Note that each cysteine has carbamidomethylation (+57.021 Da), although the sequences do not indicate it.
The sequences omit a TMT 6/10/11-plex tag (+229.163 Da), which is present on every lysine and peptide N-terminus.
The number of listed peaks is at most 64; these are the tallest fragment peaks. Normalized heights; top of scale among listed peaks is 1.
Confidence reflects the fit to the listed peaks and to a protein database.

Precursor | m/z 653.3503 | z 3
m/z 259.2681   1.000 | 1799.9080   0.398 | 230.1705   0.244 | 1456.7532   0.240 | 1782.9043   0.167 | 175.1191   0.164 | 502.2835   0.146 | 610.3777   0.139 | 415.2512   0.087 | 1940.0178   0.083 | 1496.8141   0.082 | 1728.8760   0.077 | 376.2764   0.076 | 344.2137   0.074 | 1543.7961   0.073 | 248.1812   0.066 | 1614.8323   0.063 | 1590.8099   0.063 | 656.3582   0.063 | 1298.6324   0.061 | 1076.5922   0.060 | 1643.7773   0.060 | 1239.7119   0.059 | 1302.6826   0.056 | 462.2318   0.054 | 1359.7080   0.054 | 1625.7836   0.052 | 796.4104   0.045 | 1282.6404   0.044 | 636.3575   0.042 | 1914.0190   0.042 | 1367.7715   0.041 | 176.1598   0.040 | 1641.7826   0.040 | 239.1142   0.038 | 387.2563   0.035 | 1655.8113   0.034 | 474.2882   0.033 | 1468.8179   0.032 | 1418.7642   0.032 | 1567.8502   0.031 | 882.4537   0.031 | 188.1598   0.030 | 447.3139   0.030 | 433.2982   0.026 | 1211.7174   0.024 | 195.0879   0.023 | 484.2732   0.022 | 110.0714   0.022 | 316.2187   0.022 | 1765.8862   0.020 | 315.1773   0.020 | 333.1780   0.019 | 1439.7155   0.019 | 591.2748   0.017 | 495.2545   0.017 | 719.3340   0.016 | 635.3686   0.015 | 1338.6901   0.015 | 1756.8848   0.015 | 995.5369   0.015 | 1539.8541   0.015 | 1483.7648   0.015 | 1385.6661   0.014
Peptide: NASPGPEKQEATDR
Posterior probability: 99%
Competing matches: none
Modifications: only the fixed ones
Chemical formula: C76[13C]8H138N22[15N]2O29
Theoretical neutral mass: 1957.0271 Da
Mass error: +1.0 ppm
Bonds covered: 11 of 13
Protein match: Uncharacterized protein YhcC (yhcC, P54587)
Species: Bacillus subtilis
Precursor neutral mass: 1957.029 Da
Order not shown by the fragments: P6-E7, T12-D13
Labelled peaks: 175.1191 [y1], 230.1705 [intact tag], 316.2187 [a1], 344.2137 [b1], 387.2563 [a2], 415.2512 [b2], 462.2318 [y4], 474.2882 [a3], 484.2732 [b3-H2O], 502.2835 [b3], 591.2748 [y5], 656.3582 [b5], 719.3340 [y6], 882.4537 [b7], 1076.5922 [y7], 1211.7174 [a8], 1239.7119 [b8], 1302.6826 [y9], 1359.7080 [y10], 1367.7715 [b9], 1456.7532 [y11], 1468.8179 [a10], 1496.8141 [b10], 1539.8541 [a11], 1543.7961 [y12], 1567.8502 [b11], 1614.8323 [y13]

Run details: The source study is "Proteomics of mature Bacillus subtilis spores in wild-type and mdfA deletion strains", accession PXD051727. Species of origin: Bacillus subtilis PY79. Sample details: strain: PY79; material: mature spores; extract: high pH reversed-phase peptide fraction; fraction: 2. The sample was digested using trypsin. MS used: Orbitrap Fusion.